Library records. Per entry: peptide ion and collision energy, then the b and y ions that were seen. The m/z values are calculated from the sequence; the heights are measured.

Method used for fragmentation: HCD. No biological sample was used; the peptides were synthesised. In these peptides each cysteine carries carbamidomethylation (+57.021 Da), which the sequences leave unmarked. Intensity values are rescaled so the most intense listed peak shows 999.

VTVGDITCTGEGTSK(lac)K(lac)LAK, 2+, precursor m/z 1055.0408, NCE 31
147.1128 [441] <y1>
201.1234 [526] <b2>
218.1499 [492] <y2>
300.1918 [128] <b3>
331.2340 [454] <y3>
357.2133 [416] <b4>
472.2402 [515] <b5>
531.3501 [380] <y4>
585.3243 [273] <b6>
632.3432 [22] <y11^2>
731.4662 [153] <y5>
762.8823 [70] <y13^2>
818.4982 [833] <y6>
976.5673 [914] <y8>
1105.6100 [311] <y9>
1162.6313 [865] <y10>
1263.6791 [999] <y11>
1291.5835 [102] <b13>

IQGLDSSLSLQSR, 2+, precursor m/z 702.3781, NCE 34
175.1190 [561] <y1>
242.1499 [275] <b2>
262.1510 [49] <y2>
299.1714 [289] <b3>
390.2096 [58] <y3>
412.2554 [9] <b4>
503.2936 [60] <y4>
527.2824 [14] <b5>
590.3256 [184] <y5>
790.4418 [186] <y7>
877.4738 [360] <y8>
992.5007 [507] <y9>
1105.5848 [129] <y10>
1162.6062 [999] <y11>
1290.6648 [30] <y12>

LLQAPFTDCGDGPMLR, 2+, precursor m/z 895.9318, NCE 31
175.1190 [270] <y1>
227.1754 [223] <b2>
288.2030 [38] <y2>
355.2340 [619] <b3>
419.2435 [4] <y3>
426.2711 [141] <b4>
453.2020 [24] <y8^2>
516.2963 [76] <y4>
573.3177 [470] <y5>
634.7736 [8] <y11^2>
670.3923 [26] <b6>
683.2999 [270] <y12^2>
688.3447 [24] <y6>
718.8185 [86] <y13^2>
745.3661 [88] <y7>
782.8478 [6] <y14^2>
905.3968 [182] <y8>
1020.4237 [103] <y9>
1121.4714 [247] <y10>
1218.5459 [11] <b11>
1268.5398 [74] <y11>
1365.5925 [999] <y12>
1436.6296 [217] <y13>
1564.6882 [8] <y14>

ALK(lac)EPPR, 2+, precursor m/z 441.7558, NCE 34
175.1190 [242] <y1>
185.1284 [72] <b2>
272.1717 [104] <y2>
349.6952 [48] <y5^2>
369.2245 [999] <y3>
385.2445 [105] <b3>
406.2372 [26] <y6^2>
498.2671 [334] <y4>
514.2871 [12] <b4>
698.3832 [656] <y5>
811.4672 [34] <y6>

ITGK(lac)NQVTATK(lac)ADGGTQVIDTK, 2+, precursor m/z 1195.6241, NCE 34
248.1605 [498] <y2>
363.1874 [605] <y3>
476.2715 [580] <y4>
575.3399 [352] <y5>
918.4891 [561] <y9>
1033.5160 [380] <y10>
1104.5531 [838] <y11>
1304.6692 [999] <y12>
1405.7169 [450] <y13>
1476.7540 [333] <y14>
1577.8018 [869] <y15>
1676.8701 [297] <y16>

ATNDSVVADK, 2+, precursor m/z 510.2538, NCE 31
147.1128 [408] <y1>
173.0921 [833] <b2>
262.1397 [319] <y2>
266.1605 [6] <y5^2>
287.1350 [32] <b3>
309.6765 [3] <y6^2>
333.1768 [665] <y3>
402.1619 [79] <b4>
424.2114 [37] <y8^2>
432.2453 [542] <y4>
474.7353 [64] <y9^2>
531.3137 [256] <y5>
588.2624 [15] <b6>
618.3457 [461] <y6>
687.3308 [8] <b7>
733.3727 [533] <y7>
758.3679 [3] <b8>
847.4156 [999] <y8>
873.3948 [6] <b9>
948.4633 [81] <y9>